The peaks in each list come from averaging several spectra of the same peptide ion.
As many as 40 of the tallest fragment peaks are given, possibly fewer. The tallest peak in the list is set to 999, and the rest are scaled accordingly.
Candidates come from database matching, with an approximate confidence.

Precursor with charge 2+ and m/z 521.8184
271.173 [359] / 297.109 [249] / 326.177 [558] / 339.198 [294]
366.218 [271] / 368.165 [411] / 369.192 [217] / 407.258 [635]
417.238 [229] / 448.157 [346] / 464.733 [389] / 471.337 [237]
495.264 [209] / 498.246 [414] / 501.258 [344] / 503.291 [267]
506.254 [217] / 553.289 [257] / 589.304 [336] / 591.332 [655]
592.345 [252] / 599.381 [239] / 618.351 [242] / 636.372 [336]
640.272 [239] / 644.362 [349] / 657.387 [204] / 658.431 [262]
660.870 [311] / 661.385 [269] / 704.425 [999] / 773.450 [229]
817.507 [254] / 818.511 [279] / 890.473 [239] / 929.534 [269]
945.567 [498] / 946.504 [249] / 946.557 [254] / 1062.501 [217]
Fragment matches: {"704.425": "y6", "591.332": "y5", "407.258": "y3", "945.567": "y8", "636.372": "b6", "339.198": "b3", "817.507": "y7", "946.557": "y8 iso1", "592.345": "y5 iso1", "618.351": "b6-H2O"}
Hits:
1) PQILPSIFK - 0.99
Elemental formula: C51H83N11O12
Calculated mass: 1041.6223 Da
Matched intensity: 34%
Cleavages seen: 5 of 8

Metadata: Sample: Zea mays. Fragmentation = CID.